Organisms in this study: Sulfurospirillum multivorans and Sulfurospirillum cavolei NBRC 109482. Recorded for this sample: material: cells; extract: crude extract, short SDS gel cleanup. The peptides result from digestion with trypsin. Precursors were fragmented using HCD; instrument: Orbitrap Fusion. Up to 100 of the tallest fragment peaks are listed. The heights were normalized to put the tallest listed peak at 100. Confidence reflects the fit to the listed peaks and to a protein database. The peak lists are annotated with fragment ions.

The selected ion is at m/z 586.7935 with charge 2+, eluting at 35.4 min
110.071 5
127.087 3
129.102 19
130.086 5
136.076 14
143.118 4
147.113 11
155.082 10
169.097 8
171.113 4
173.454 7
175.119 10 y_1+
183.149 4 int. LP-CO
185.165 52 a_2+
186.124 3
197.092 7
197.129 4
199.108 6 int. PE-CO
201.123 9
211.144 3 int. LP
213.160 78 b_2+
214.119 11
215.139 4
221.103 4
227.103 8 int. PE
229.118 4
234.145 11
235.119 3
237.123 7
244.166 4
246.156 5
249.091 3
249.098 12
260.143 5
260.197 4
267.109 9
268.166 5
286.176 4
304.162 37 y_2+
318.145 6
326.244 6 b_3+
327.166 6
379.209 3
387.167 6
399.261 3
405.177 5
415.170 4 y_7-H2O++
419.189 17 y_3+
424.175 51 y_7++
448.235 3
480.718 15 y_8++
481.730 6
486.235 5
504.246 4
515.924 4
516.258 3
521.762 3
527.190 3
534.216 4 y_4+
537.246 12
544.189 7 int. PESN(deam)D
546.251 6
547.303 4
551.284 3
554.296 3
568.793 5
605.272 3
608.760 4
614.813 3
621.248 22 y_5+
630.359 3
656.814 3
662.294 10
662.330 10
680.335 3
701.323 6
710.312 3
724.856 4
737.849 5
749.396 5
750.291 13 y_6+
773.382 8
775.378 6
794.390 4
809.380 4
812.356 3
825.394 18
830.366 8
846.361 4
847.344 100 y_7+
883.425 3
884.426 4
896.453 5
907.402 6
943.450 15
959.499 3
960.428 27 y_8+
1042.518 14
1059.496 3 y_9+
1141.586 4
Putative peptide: IVLPESN(deam)DER
Confidence: 99%
PTMs: deamidation on N7 | Molecular formula: C49H81N13O20 | Calculated mass: 1171.5721 Da | Error: +0.3 ppm | Precursor neutral mass: 1171.572 Da